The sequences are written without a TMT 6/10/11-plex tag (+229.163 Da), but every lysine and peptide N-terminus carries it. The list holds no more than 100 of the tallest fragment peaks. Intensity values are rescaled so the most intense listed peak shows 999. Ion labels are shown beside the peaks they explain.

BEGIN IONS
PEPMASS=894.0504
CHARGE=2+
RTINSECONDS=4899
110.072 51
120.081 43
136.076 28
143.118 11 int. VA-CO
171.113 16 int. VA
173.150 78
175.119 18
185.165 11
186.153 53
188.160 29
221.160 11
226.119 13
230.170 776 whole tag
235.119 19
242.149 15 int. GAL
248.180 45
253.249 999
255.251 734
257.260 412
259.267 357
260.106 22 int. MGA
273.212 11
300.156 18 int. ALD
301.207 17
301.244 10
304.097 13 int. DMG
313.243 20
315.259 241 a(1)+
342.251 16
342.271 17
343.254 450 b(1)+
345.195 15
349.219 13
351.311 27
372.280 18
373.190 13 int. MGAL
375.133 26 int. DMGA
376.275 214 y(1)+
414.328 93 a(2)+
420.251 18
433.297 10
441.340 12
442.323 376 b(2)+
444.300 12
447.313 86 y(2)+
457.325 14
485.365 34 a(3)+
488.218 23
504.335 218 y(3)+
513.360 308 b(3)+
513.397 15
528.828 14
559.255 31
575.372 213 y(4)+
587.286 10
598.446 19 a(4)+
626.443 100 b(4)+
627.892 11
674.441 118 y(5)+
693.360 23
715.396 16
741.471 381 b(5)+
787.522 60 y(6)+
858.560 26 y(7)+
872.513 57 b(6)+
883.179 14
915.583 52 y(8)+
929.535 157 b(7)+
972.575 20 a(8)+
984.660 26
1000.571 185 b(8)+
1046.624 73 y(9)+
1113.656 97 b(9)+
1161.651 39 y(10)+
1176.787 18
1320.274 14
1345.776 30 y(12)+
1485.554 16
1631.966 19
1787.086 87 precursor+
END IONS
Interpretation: LVALDMGALVAGAK (high)
PTMs: only the fixed ones
Chemical formula: C75[13C]8H145N17[15N]2O21S
Monoisotopic mass: 1786.0792 Da
Matched intensity: 58%
Bond coverage: 13 of 13
Taxon: Pisum sativum
Precursor neutral mass: 1786.086 Da

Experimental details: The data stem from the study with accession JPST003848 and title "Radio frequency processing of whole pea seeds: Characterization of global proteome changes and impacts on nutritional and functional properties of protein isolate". Origin (species): Lathyrus oleraceus subsp. oleraceus. Yellow pea seeds were treated with radio frequency processing and the protein isolate was analysed by TMT-labelled global proteomics. Runs are fractions of two TMT plexes; the mixed conditions are labelled within each run. Recorded for this sample: material: seed protein isolate. Enzymatic digestion was performed using trypsin. Instrument of acquisition: Q Exactive.